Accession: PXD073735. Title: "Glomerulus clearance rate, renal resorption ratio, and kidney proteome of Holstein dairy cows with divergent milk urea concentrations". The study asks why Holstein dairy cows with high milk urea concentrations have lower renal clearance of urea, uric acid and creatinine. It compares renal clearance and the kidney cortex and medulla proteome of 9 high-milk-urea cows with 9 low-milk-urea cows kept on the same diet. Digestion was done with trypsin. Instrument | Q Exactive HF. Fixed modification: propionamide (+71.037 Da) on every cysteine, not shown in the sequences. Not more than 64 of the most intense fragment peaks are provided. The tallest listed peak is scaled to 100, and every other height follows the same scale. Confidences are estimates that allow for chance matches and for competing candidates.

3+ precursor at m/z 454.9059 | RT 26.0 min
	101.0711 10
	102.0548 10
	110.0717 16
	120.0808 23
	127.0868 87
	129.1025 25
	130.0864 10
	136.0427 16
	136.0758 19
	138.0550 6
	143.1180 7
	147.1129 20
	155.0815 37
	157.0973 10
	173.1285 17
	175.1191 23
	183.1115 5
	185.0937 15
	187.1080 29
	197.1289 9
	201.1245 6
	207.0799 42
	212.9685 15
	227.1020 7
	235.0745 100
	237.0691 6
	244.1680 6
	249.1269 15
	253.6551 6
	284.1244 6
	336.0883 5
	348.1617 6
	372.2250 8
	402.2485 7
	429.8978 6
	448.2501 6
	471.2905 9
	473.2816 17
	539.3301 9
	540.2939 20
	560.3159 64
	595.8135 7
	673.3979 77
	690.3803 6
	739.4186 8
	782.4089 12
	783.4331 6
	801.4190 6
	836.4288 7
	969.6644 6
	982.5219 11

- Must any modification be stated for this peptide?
  No modification to report.

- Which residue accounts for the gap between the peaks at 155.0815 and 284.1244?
  Here the gap is 129.0429, a match for glutamate (E) with its residue mass of 129.0426.

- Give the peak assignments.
  * 102.0548 = immonium E
* 110.0717 = immonium H
* 127.0868 = a2+
* 129.1025 = y1-H2O+
* 130.0864 = y1-NH3+
* 147.1129 = y1+
* 155.0815 = b2+
* 201.1245 = y2-NH3+
* 284.1244 = b3+
* 372.2250 = y4+
* 448.2501 = y9++
* 471.2905 = y5+
* 540.2939 = y11++
* 595.8135 = y12-H2O++
* 782.4089 = y8+
* 982.5219 = y10+

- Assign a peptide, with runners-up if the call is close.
  GPEPSLSSHVGPAK (99%)

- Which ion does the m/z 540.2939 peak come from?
  It is y11++ at m/z 540.2939: the last 11 residues (PSLSSHVGPAK), charge 2+.

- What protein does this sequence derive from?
  Zona occludens protein 1 (TJP1, A0AAA9S4Y0), residues 1080 to 1093.

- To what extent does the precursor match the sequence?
  Calc. m/z 454.9053, error +1.4 ppm.

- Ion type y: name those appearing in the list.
  y1, y4, y5, y8, y9, y10 and y11.